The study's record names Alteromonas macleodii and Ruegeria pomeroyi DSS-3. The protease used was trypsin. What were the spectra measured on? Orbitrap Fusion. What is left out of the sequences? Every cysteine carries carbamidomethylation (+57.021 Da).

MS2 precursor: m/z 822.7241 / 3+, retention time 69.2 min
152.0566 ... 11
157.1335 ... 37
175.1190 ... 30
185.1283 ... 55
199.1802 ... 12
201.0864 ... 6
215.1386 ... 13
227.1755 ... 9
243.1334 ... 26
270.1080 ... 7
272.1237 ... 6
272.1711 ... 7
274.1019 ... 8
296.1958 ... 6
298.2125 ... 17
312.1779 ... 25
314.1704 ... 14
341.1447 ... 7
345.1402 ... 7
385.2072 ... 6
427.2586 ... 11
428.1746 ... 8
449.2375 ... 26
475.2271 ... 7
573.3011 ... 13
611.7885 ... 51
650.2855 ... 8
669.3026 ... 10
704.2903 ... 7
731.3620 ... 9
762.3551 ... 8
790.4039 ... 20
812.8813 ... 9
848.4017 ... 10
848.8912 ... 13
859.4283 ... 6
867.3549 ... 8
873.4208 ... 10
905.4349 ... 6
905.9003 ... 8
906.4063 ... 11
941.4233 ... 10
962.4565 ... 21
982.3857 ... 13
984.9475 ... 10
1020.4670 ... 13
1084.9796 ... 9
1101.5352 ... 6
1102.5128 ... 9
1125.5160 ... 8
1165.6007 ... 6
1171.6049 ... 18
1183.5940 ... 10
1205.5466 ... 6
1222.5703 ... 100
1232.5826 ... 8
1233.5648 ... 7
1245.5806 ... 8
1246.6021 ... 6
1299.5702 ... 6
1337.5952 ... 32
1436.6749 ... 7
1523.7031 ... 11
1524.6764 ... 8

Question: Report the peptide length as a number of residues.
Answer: It has 23 residues.

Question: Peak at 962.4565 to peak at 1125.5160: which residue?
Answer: Observed 163.0595, residue mass 163.0633, matched to tyrosine (Y).

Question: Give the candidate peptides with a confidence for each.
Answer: ALIEASADATSVDPYGDQNVHHR 99%

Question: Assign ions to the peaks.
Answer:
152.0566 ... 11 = none
157.1335 ... 37 = a(2)
175.1190 ... 30 = y(1)
185.1283 ... 55 = b(2)
199.1802 ... 12 = internal LI-CO
201.0864 ... 6 = internal EA
215.1386 ... 13 = internal IE-CO
227.1755 ... 9 = internal LI
243.1334 ... 26 = internal IE
270.1080 ... 7 = none
272.1237 ... 6 = none
272.1711 ... 7 = none
274.1019 ... 8 = internal SAD
296.1958 ... 6 = none
298.2125 ... 17 = b(3)
312.1779 ... 25 = y(2)
314.1704 ... 14 = internal IEA
341.1447 ... 7 = none
345.1402 ... 7 = internal ASAD
385.2072 ... 6 = none
427.2586 ... 11 = b(4)
428.1746 ... 8 = none
449.2375 ... 26 = y(3)
475.2271 ... 7 = none
573.3011 ... 13 = none
611.7885 ... 51 = y(10)²⁺
650.2855 ... 8 = none
669.3026 ... 10 = y(11)²⁺
704.2903 ... 7 = none
731.3620 ... 9 = none
762.3551 ... 8 = y(13)²⁺
790.4039 ... 20 = y(6)
812.8813 ... 9 = y(14)²⁺
848.4017 ... 10 = y(15)²⁺
848.8912 ... 13 = none
859.4283 ... 6 = none
867.3549 ... 8 = none
873.4208 ... 10 = none
905.4349 ... 6 = y(7)
905.9003 ... 8 = y(16)²⁺
906.4063 ... 11 = y(16)²⁺ M+1
941.4233 ... 10 = y(17)²⁺
962.4565 ... 21 = y(8)
982.3857 ... 13 = none
984.9475 ... 10 = y(18)²⁺
1020.4670 ... 13 = y(19)²⁺
1084.9796 ... 9 = y(20)²⁺
1101.5352 ... 6 = none
1102.5128 ... 9 = none
1125.5160 ... 8 = y(9)
1165.6007 ... 6 = none
1171.6049 ... 18 = none
1183.5940 ... 10 = none
1205.5466 ... 6 = y(10)-NH3
1222.5703 ... 100 = y(10)
1232.5826 ... 8 = none
1233.5648 ... 7 = none
1245.5806 ... 8 = none
1246.6021 ... 6 = none
1299.5702 ... 6 = none
1337.5952 ... 32 = y(11)
1436.6749 ... 7 = y(12)
1523.7031 ... 11 = y(13)
1524.6764 ... 8 = none

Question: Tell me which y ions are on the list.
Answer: y1, y2, y3, y6, y7, y8, y9, y10, y11, y12, y13, y14, y15, y16, y17, y18, y19 and y20.

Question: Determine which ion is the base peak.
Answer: m/z 1222.5703 = y(10); the last 10 residues (PYGDQNVHHR), charge 1+.

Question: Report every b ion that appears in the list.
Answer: b2, b3 and b4.

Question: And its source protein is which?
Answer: Alanine--tRNA ligase (alaS, Q5LRU1, Ruegeria pomeroyi), residues 251 to 273.